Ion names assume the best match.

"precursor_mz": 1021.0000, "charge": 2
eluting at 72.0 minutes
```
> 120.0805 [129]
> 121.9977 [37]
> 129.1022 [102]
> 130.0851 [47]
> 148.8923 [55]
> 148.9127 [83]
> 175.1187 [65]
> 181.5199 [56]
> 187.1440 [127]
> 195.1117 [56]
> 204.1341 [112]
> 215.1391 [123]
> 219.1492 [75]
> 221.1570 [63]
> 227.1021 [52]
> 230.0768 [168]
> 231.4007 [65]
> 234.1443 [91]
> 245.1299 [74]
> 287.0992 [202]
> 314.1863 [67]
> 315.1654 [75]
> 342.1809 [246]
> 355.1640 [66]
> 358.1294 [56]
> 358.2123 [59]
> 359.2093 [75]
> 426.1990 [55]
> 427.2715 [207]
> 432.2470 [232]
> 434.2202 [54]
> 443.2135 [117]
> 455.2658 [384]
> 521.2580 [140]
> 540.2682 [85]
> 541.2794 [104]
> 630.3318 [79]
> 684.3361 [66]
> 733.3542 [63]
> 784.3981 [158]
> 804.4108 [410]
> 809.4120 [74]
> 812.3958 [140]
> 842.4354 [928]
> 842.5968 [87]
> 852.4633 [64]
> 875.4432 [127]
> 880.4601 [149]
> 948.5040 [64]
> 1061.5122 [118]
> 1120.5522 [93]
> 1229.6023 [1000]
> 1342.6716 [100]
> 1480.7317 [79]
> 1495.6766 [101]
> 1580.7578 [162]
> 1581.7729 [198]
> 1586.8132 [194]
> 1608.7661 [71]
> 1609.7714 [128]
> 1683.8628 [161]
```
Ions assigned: 204.1341 y2 | 434.2202 y4 | 521.2580 y5 | 804.4108 y8 | 875.4432 y9 | 1061.5122 y11 | 1229.6023 y13 | 1586.8132 y16 | 1683.8628 y17 | 842.4354 y17²⁺ | 230.0768 b2 | 287.0992 b3 | 812.3958 b8 | 129.1022 y1-H2O | 130.0851 y1-NH3 | 315.1654 y3-H2O | 784.3981 a8 | 195.1117 int. PP | 245.1299 int. PF | 342.1809 int. PPF | 355.1640 int. PAGE | 358.2123 int. PFL | 426.1990 int. PAGEA | 455.2658 int. PPFL | 120.0805 Imm-F
Suggested sequence: NDGAPPFLPAGEAPSVSTEGK - confident
Modifications: none
Elemental formula: C89H137N23O32
Calculated monoisotopic mass: 2039.9800 Da
Explained intensity: 60%
Protein's organism: Toxoplasma gondii
Precursor neutral mass: 2039.985 Da
Order not fixed by the main ion series: N1-D2, P6-L8, P9-A10, G11-E12, P14-V16, T18-E19, G20-K21

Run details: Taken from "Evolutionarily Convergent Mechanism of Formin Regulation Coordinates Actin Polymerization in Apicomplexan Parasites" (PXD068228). The origin of the sample is Toxoplasma gondii ME49. Bead-bound proteins boiled in reducing buffer, partly separated on 12% Bis-Tris gel, Coomassie-stained, excised, reduced, alkylated, trypsin-digested in gel; 2 h C18 nanoLC on Orbitrap Eclipse, data-dependent HCD MS2. Conditions of this sample: strain: ME49; extract: in-gel tryptic digest. Proteins were proteolysed with trypsin. Source instrument: Orbitrap Eclipse.